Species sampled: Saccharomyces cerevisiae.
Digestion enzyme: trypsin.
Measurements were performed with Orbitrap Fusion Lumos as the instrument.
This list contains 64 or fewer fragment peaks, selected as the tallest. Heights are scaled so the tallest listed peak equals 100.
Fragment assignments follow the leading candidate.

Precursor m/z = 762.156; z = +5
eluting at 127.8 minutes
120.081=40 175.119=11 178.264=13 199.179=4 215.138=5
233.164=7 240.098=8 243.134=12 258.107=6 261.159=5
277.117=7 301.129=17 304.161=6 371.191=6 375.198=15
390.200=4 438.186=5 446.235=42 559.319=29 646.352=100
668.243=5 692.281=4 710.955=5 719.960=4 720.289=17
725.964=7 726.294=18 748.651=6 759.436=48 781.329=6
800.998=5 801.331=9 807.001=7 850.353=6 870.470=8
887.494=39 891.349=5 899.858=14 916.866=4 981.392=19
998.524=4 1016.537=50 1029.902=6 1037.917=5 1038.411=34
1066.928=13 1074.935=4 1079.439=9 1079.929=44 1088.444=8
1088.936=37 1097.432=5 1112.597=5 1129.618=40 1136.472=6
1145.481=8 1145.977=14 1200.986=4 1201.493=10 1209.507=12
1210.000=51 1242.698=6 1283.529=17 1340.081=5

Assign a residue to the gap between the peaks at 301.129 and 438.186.
The interval measures 137.057 and matches histidine (H), residue mass 137.059.

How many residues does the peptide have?
A total of 32 residues.

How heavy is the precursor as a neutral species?
3805.744 Da; that is (m/z − 1.00728) times 5.

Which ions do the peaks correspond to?
imm F 120.081
y1 175.119
int. TL 215.138
int. FI-CO 233.164
int. EQ-H2O 240.098
int. LE 243.134
int. EQ 258.107
int. FI 261.159
int. EF 277.117
b2 301.129
y2 304.161
int. IEQ 371.191
y3 375.198
int. LEF 390.200
b3 438.186
y4 446.235
y5 559.319
y6 646.352
b17(3+) 692.281
b18(3+) 725.964
y7 759.436
b7-NH3 850.353
y8-NH3 870.470
y8 887.494
y9-H2O 998.524
y9 1016.537
b17(2+) 1037.917
b18-NH3(2+) 1079.929
b18(2+) 1088.444
y10-NH3 1112.597
y10 1129.618
b19-NH3(2+) 1136.472
b20-NH3(2+) 1200.986
b20-NH3(2+) isotope 1201.493
b20(2+) 1209.507
y11 1242.698

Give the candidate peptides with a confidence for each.
YHHNDISNDSQSHFDYNTLEFIIEQLSIAAER
Confidence in the match: 0.99

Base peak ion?
At m/z 646.352 the ion is y6, which denotes the last 6 residues (SIAAER), charge 1+.